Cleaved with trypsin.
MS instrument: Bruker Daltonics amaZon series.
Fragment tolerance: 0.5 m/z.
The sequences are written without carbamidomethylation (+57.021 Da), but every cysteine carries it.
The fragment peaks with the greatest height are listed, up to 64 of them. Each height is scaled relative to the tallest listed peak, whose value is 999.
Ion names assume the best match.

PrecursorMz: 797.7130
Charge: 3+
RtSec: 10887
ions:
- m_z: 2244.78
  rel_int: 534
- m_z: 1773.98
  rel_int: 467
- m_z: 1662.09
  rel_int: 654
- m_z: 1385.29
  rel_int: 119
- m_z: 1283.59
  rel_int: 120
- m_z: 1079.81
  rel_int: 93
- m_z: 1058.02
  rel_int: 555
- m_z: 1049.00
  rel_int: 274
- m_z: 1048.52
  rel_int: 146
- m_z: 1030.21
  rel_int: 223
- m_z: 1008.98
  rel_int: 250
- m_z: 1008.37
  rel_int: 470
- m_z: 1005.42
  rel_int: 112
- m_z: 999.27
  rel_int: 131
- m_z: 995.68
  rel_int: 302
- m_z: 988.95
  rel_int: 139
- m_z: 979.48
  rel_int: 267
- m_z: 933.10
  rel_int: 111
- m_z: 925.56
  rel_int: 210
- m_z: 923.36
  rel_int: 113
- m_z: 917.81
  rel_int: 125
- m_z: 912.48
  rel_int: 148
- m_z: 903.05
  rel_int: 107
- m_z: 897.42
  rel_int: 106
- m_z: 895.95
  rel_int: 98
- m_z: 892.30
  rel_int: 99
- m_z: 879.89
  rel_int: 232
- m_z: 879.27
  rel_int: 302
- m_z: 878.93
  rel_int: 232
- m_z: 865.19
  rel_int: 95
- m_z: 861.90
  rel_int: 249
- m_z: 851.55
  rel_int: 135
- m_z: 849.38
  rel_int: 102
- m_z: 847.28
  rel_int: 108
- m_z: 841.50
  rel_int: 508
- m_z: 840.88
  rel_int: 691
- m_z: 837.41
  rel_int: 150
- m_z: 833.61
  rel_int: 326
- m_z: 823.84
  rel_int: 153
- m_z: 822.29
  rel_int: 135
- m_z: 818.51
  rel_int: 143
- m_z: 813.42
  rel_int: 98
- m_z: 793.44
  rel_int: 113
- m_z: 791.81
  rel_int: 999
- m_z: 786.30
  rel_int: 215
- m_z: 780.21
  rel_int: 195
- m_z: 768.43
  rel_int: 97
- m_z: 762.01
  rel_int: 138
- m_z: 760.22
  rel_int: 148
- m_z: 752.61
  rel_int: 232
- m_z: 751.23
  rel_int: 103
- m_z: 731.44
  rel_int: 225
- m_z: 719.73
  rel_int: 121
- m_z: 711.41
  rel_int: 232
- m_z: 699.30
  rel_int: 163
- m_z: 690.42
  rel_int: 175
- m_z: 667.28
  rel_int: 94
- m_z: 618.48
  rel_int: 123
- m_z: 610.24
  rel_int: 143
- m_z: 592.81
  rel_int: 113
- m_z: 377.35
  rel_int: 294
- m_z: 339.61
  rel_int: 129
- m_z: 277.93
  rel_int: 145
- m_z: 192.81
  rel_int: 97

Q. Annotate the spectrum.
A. 377.35 -> y3, 618.48 -> y5, 731.44 -> y6, 995.68 -> y8, 840.88 -> y14 2+, 1030.21 -> y17 2+, 610.24 -> b5, 711.41 -> b6, 1283.59 -> b11, 699.30 -> b12 2+, 1773.98 -> b15, 1008.37 -> b17 2+, 999.27 -> b17-H2O 2+, 1048.52 -> b9-NH3 or b18-H2O 2+, 791.81 -> precursor-H2O 3+

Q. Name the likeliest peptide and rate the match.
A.
  NSMYNTPPCFAIYTIQLVMK: 0.99

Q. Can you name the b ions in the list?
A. b5, b6, b11, b12, b15 and b17.